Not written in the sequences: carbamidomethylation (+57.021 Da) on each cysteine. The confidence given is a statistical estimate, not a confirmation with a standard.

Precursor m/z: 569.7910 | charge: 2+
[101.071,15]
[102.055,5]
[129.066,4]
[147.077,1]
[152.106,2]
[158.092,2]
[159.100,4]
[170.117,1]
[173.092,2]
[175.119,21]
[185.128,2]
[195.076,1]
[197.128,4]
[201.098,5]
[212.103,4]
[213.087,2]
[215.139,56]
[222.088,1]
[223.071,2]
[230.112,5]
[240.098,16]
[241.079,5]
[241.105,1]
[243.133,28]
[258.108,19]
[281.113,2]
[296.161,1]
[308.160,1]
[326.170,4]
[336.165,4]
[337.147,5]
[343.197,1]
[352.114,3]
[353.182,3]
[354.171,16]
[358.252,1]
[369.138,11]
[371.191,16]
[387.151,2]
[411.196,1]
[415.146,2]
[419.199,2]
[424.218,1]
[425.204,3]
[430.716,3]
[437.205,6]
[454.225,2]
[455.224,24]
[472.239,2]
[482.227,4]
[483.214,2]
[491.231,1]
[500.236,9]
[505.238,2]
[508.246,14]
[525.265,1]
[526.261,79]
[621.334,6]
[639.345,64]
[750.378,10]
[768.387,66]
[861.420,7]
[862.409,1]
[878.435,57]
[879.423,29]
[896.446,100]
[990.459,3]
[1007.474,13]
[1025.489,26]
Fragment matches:
y1 175.119
y4 526.261
y5 639.345
y6 768.387
y7 896.446
y8 1025.489
b2 243.133
b3 371.191
b4 500.236
y1-NH3 158.092
y4-H2O 508.246
y5-H2O 621.334
y6-H2O 750.378
y7-H2O 878.435
y7-NH3 879.423
y8-H2O 1007.474
b3-H2O 353.182
b4-H2O 482.227
a2 215.139
a3 343.197
a4 472.239
int. EQ-CO 230.112
int. EQ-H2O 240.098
int. EQ 258.108
int. EQE-H2O 369.138
int. EQE 387.151
imm Q 101.071
imm E 102.055
ID: LEQEISTYR (0.99)
Modifications: none | Formula: C49H79N13O18 | Theoretical neutral mass: 1137.5666 Da | Mass error: +0.7 ppm | Explained intensity: 83% | Backbone bonds with an ion: 6 of 8 | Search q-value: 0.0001 | Neutral mass: 1137.567 Da | Residues whose order the peaks leave open: S6-Y8

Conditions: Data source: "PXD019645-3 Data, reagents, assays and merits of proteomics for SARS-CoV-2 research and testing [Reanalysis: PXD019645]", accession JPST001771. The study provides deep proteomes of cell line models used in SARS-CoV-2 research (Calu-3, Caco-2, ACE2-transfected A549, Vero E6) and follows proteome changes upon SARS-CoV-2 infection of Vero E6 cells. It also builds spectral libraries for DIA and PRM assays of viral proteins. Conditions of this sample: material: cells. The proteins were cleaved with trypsin. The data come from Orbitrap Fusion Lumos.